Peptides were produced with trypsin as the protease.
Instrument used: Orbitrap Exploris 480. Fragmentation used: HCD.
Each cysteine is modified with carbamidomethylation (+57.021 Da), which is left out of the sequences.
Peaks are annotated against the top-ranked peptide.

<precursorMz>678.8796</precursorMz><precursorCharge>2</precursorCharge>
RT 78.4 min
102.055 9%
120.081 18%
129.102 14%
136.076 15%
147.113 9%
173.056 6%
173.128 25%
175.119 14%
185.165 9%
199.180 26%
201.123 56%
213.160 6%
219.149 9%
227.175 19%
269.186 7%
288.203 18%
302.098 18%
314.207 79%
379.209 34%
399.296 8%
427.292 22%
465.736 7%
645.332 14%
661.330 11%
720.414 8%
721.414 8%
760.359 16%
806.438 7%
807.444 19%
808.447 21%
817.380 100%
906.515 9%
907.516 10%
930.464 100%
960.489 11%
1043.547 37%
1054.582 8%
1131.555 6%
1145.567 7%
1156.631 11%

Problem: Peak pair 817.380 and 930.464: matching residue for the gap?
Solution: The difference is 113.084, which corresponds to leucine or isoleucine (L/I), residue mass 113.084.

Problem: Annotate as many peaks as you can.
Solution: y1 +R at 175.119, y2 +I at 288.203, y5 +QND at 645.332, y6 +D at 760.359, y7 +G at 817.380, y8 +I at 930.464, y8^2+ at 465.736, y9 +I at 1043.547, y10 +L at 1156.631, b2 +SL at 201.123, b3 +L at 314.207, b4 +I at 427.292, a2 at 173.128, a4 at 399.296, int. GD at 173.056, int. LL-CO at 199.180, int. LL at 227.175

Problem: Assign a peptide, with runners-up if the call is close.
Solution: SLLIIGDQNDIR [secure]